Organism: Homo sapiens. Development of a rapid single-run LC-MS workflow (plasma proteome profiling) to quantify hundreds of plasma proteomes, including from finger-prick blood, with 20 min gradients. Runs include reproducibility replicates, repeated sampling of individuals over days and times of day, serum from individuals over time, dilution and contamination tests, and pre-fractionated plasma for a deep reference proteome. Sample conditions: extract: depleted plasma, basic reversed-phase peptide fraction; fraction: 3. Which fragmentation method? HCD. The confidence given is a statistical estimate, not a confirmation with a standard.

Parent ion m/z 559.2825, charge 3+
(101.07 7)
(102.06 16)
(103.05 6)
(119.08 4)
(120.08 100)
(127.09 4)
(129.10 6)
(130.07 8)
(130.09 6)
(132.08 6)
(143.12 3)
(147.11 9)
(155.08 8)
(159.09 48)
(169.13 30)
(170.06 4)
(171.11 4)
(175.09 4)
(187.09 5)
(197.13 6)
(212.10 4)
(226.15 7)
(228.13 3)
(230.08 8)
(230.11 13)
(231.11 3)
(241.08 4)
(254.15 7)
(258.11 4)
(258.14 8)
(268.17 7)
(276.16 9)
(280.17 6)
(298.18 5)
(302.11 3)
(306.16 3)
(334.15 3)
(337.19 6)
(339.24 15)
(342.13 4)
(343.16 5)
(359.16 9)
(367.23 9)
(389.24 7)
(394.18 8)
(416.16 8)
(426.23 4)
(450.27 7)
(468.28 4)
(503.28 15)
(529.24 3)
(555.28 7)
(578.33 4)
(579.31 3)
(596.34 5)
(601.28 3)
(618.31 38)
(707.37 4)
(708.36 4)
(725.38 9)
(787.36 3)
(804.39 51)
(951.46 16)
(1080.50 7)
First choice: LGPVTQEFWDNLEK [firm, 99%]
Error: +0.2 ppm
Explained intensity: 90%
Backbone bonds with an ion: 12 of 13
Organism: Homo sapiens
Observed mass: 1674.826 Da
Order not shown by the fragments: L1-G2
Interpreted peaks:
(101.07 7) "imm Q"
(102.06 16) "imm E"
(103.05 6) "unknown"
(119.08 4) "unknown"
(120.08 100) "imm F"
(127.09 4) "internal GP-28"
(129.10 6) "y1-18"
(130.07 8) "unknown"
(130.09 6) "y1-17"
(132.08 6) "unknown"
(143.12 3) "a2"
(147.11 9) "y1"
(155.08 8) "internal GP"
(159.09 48) "imm W"
(169.13 30) "internal PV-28"
(170.06 4) "unknown"
(171.11 4) "b2"
(175.09 4) "unknown"
(187.09 5) "unknown"
(197.13 6) "internal PV"
(212.10 4) "internal TQ-18"
(226.15 7) "unknown"
(228.13 3) "internal NL"
(230.08 8) "internal DN"
(230.11 13) "internal TQ"
(231.11 3) "unknown"
(241.08 4) "unknown"
(254.15 7) "internal GPV"
(258.11 4) "internal QE"
(258.14 8) "y2-18"
(268.17 7) "b3"
(276.16 9) "y2"
(280.17 6) "internal PVT-18"
(298.18 5) "internal PVT"
(302.11 3) "internal WD"
(306.16 3) "internal FW-28"
(334.15 3) "internal FW"
(337.19 6) "unknown"
(339.24 15) "a4"
(342.13 4) "unknown"
(343.16 5) "internal DNL"
(359.16 9) "internal TQE"
(367.23 9) "b4"
(389.24 7) "y3"
(394.18 8) "y6-17^2"
(416.16 8) "internal WDN"
(426.23 4) "internal PVTQ"
(450.27 7) "b5-18"
(468.28 4) "b5"
(503.28 15) "y4"
(529.24 3) "internal WDNL"
(555.28 7) "internal PVTQE"
(578.33 4) "b6-18"
(579.31 3) "b6-17"
(596.34 5) "b6"
(601.28 3) "y5-17"
(618.31 38) "y5"
(707.37 4) "b7-18"
(708.36 4) "b7-17"
(725.38 9) "b7"
(787.36 3) "y6-17"
(804.39 51) "y6"
(951.46 16) "y7"
(1080.50 7) "y8"